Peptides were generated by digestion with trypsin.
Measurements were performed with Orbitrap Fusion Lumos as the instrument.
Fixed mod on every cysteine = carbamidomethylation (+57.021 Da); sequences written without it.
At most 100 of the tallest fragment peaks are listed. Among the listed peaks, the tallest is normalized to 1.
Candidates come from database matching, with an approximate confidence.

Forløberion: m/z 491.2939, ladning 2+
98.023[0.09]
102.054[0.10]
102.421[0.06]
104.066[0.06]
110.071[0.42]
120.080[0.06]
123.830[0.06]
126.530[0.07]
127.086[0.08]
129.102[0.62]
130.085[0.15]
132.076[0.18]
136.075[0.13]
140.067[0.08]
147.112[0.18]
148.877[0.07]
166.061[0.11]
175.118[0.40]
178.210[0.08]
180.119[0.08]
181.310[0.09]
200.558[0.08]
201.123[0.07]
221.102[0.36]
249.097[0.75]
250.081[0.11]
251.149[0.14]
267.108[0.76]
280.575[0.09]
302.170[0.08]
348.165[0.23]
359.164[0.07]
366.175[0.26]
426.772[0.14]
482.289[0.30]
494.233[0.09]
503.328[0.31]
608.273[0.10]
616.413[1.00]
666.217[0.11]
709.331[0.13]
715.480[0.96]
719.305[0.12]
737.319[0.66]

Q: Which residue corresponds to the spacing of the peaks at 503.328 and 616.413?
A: That is a gap of 113.085, so it matches leucine or isoleucine (L/I) (residue mass 113.084).

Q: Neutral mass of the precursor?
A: The expression (m/z − 1.00728) × 2 evaluates to 980.573 Da.

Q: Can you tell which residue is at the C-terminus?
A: Residue: arginine (R).

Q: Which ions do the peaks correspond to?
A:
y1	175.12
y4	503.33
y5	616.41
y6	715.48
y7^2+	426.77
b2	267.11
b3	366.18
b2-H2O	249.10
b3-H2O	348.17
a1	102.05
precursor-H2O^2+	482.29
internal-LS	201.12
imm(H)	110.07

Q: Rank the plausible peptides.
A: EHVLSIKR
How sure: 99%

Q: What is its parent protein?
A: DNA recombination protein RmuC (Fjoh_0068, A5FNW9), residues 286 to 293.

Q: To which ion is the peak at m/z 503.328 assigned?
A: That's y4 at m/z 503.328, in other words the last 4 residues (SIKR), charge 1+.

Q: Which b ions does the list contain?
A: b2 and b3.

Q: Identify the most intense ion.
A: At m/z 616.413: y5, corresponding to the last 5 residues (LSIKR), charge 1+.